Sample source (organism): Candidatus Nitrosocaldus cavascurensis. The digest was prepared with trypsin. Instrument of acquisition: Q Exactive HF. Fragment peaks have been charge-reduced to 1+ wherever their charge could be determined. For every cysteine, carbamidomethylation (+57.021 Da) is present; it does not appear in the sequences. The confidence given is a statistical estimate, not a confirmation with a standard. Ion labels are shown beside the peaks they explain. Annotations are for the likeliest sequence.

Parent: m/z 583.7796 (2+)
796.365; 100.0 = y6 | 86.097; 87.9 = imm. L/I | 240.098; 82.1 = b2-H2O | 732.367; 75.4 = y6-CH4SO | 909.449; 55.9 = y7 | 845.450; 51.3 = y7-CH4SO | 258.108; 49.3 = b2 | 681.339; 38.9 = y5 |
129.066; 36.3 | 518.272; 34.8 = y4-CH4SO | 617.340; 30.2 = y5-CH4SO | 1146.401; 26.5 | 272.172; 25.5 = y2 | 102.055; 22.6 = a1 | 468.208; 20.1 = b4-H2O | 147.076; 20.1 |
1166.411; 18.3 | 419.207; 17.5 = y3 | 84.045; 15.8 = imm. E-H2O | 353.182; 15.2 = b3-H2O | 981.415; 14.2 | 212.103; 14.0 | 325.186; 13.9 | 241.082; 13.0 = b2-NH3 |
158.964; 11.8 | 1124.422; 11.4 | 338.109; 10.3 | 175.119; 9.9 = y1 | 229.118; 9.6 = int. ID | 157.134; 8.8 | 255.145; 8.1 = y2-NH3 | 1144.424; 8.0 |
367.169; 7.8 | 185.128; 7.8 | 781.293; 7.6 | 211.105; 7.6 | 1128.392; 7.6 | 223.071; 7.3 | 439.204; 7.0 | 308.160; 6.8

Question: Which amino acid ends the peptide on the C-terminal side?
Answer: The residue is arginine (R).

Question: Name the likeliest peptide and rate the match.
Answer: EQIDVYM[Oxidation]PR (prob. 0.98)

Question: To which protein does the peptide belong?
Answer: Protein translocase subunit SecY (secY, A0A2K5AP63), residues 458 to 466.

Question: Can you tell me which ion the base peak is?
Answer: m/z 796.365 corresponds to y6, i.e. the last 6 residues (DVYMPR), charge 1+.

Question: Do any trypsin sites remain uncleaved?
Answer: It has none.